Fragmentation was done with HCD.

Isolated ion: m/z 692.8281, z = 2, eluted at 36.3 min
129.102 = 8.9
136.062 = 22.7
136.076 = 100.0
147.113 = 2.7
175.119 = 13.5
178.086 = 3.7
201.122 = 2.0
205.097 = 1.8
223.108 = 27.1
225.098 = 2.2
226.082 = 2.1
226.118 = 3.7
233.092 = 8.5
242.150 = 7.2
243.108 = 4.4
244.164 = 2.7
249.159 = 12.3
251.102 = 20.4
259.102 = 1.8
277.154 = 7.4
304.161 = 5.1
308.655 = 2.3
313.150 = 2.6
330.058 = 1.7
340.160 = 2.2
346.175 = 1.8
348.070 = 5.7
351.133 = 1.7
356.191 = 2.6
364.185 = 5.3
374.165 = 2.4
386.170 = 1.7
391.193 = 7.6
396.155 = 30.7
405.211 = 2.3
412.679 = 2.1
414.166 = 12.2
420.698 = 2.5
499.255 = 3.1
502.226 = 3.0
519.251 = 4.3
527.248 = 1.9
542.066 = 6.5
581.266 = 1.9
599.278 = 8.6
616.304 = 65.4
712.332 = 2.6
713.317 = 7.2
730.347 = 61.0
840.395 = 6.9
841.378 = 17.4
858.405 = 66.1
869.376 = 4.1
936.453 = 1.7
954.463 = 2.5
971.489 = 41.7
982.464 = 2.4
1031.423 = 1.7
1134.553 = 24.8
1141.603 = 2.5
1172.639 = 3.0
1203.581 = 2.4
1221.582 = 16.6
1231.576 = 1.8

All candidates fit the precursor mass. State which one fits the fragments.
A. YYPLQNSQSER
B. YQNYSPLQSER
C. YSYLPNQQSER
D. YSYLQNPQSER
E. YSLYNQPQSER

(D)

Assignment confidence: secure, 99%
Explained peaks:
ion	m/z
imm Y	136.076
y1	175.119
a2	223.108
int(PQ)	226.118
b2-H2O	233.092
int(LQ)	242.150
int(QN)	243.108
int(YL-CO)	249.159
b2	251.102
int(YL)	277.154
y2	304.161
y5²⁺	308.655
int(PQS)	313.150
int(QNP)	340.160
int(SYL-H2O)	346.175
int(LQN)	356.191
int(SYL)	364.185
y3-NH3	374.165
a3	386.170
y3	391.193
b3-H2O	396.155
int(YLQ)	405.211
b3	414.166
y7-H2O²⁺	420.698
a4	499.255
y4-NH3	502.226
y4	519.251
b4	527.248
y5-NH3	599.278
y5	616.304
y6-H2O	712.332
y6-NH3	713.317
y6	730.347
y7-H2O	840.395
y7-NH3	841.378
y7	858.405
y8-NH3	954.463
y8	971.489
y9	1134.553
y10-H2O	1203.581
y10	1221.582